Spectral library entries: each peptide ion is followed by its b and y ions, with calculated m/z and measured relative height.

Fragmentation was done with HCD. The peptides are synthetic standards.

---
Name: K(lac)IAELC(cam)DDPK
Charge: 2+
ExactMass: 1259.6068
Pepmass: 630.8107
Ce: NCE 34
mass: [147.113,244.166,314.207,359.193,385.245,514.287]
height: [39.0,100.0,19.2,5.4,13.8,8.6]
ann: ["y(1)","y(2)","b(2)","y(3)","b(3)","b(4)"]

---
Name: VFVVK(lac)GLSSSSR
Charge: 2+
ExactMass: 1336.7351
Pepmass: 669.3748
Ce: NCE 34
mass: [175.119,247.144,262.151,346.213,349.183,436.215,445.281,447.238,496.772,523.247,636.331,693.353,893.469,992.537,1076.599,1091.605,1238.674]
height: [24.5,75.6,4.3,35.0,3.2,8.6,3.6,9.0,3.3,19.8,11.2,100.0,74.9,70.5,22.2,42.2,3.4]
ann: ["y(1)","b(2)","y(2)","b(3)","y(3)","y(4)","b(4)","y(8)^2+","y(9)^2+","y(5)","y(6)","y(7)","y(8)","y(9)","b(10)","y(10)","y(11)"]

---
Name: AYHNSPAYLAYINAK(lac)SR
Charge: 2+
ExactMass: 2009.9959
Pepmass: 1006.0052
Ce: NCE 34
mass: [175.119,372.167,486.210,533.304,573.242,647.347,670.294,760.431,888.955,904.395,923.495,994.532,1017.479,1107.616,1270.679,1341.716,1438.769,1525.801,1639.844]
height: [35.2,69.2,21.4,8.3,28.0,12.2,8.5,12.4,6.3,5.8,20.9,38.9,4.9,29.1,20.4,8.6,100.0,46.3,43.9]
ann: ["y(1)","b(3)","b(4)","y(4)","b(5)","y(5)","b(6)","y(6)","y(15)^2+","b(8)","y(7)","y(8)","b(9)","y(9)","y(10)","y(11)","y(12)","y(13)","y(14)"]

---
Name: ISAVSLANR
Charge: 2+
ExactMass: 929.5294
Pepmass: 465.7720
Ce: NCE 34
mass: [175.119,201.123,272.160,289.162,360.199,371.229,473.283,560.315,659.383,730.421,817.453]
height: [41.0,26.0,9.1,4.8,13.5,1.8,16.9,100.0,45.1,77.6,99.1]
ann: ["y(1)","b(2)","b(3)","y(2)","y(3)","b(4)","y(4)","y(5)","y(6)","y(7)","y(8)"]

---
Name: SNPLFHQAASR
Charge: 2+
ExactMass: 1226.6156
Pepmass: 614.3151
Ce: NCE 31
mass: [175.119,202.082,262.151,299.135,333.188,335.175,404.225,408.709,412.219,483.743,513.778,532.284,559.287,570.799,669.343,696.346,816.411,824.405,895.442,929.495,1026.548,1053.511]
height: [44.9,45.4,10.4,36.6,10.2,9.3,19.5,14.4,28.5,34.1,100.0,40.1,7.1,8.6,44.0,1.2,75.9,1.4,0.6,10.2,32.2,0.6]
ann: ["y(1)","b(2)","y(2)","b(3)","y(3)","y(6)^2+","y(4)","y(7)^2+","b(4)","b(9)^2+","y(9)^2+","y(5)","b(5)","y(10)^2+","y(6)","b(6)","y(7)","b(7)","b(8)","y(8)","y(9)","b(10)"]

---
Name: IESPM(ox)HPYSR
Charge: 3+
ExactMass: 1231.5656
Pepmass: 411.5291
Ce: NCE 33
mass: [175.119,243.134,261.637,262.151,330.166,330.167,403.684,425.214,452.211,495.727,522.267,659.326,806.361,903.414]
height: [18.5,12.3,5.7,3.9,17.7,17.7,5.1,7.3,18.1,6.1,100.0,39.7,5.6,2.6]
ann: ["y(1)","b(2)","y(4)^2+","y(2)","b(3)","y(5)^2+","y(6)^2+","y(3)","y(7)^2+","y(8)^2+","y(4)","y(5)","y(6)","y(7)"]

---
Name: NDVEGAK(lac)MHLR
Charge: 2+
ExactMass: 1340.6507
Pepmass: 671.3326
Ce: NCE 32
mass: [175.119,230.077,288.203,329.146,378.713,414.231,425.262,442.742,458.188,507.263,515.210,556.302,556.798,584.277,614.311,756.419,786.363,827.456,884.477,917.403,1013.520,1054.462,1112.588,1167.546]
height: [72.2,100.0,10.2,30.6,5.0,1.5,18.8,12.3,1.5,18.0,1.2,23.3,15.4,0.7,3.7,22.0,8.2,19.5,67.1,2.8,54.9,3.5,17.0,1.9]
ann: ["y(1)","b(2)","y(2)","b(3)","y(5)^2+","y(6)^2+","y(3)","y(7)^2+","b(4)","y(8)^2+","b(5)","y(4)","y(9)^2+","b(10)^2+","y(10)^2+","y(5)","b(7)","y(6)","y(7)","b(8)","y(8)","b(9)","y(9)","b(10)"]

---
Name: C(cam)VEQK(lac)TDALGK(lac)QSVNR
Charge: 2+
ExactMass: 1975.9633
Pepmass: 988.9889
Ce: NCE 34
mass: [175.119,289.162,603.321,860.458,973.543,1044.580,1159.607,1260.654,1460.770,1717.871]
height: [72.1,23.0,25.1,100.0,30.3,56.7,40.2,88.0,39.2,20.2]
ann: ["y(1)","y(2)","y(5)","y(7)","y(8)","y(9)","y(10)","y(11)","y(12)","y(14)"]

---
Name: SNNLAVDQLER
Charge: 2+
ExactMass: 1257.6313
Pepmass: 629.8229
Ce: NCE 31
mass: [175.119,202.082,304.162,316.125,417.246,429.209,500.246,545.304,586.307,599.315,660.331,714.342,759.400,830.437,943.521,1057.564,1084.527]
height: [54.7,63.5,28.3,31.6,15.1,8.0,26.3,25.0,18.3,9.3,45.8,4.1,44.2,100.0,21.4,20.7,4.2]
ann: ["y(1)","b(2)","y(2)","b(3)","y(3)","b(4)","b(5)","y(4)","y(10)^2+","b(6)","y(5)","b(7)","y(6)","y(7)","y(8)","y(9)","b(10)"]

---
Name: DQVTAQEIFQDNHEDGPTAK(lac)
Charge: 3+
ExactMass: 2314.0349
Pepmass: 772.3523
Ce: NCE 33
mass: [110.071,244.093,343.161,444.209,520.736,715.813,772.347,772.355,789.362,828.368,836.876,900.905,926.421,936.424,986.948,1036.482,1040.464,1155.491,1283.550,1430.618,1526.687,1543.702,1655.730,1672.745]
height: [4.3,100.0,11.1,4.1,2.4,8.9,13.4,13.4,4.9,4.3,5.6,3.4,5.7,11.8,14.1,4.5,7.5,12.1,4.7,21.8,2.6,5.2,2.8,3.2]
ann: ["y(1)^2+","b(2)","b(3)","b(4)","y(9)^2+","y(12)^2+","b(7)","y(13)^2+","y(7)","b(14)^2+","y(14)^2+","y(15)^2+","y(8)","y(16)^2+","y(17)^2+","y(18)^2+","y(9)","y(10)","y(11)","y(12)","b(13)","y(13)","b(14)","y(14)"]